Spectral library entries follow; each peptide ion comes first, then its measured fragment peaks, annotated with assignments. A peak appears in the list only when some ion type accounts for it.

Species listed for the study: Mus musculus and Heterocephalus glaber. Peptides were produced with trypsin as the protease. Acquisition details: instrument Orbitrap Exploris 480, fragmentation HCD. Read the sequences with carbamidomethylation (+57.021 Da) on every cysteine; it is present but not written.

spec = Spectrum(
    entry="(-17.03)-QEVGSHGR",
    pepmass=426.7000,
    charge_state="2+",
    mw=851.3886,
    peaks=[
    (110.072, 28, "imm(H)"),
    (175.119, 11, "y1"),
    (228.620, 15, "y4^2"),
    (232.141, 29, "y2"),
    (257.131, 35, "y5^2"),
    (306.665, 27, "y6^2"),
    (369.202, 31, "y3"),
    (397.177, 12, "b4"),
    (417.694, 13, "parent-H2O^2"),
    (456.232, 33, "y4"),
    (496.224, 11, "y5-NH3"),
    (513.256, 100, "y5"),
    (612.327, 16, "y6")
]
)
Match probability: 0.90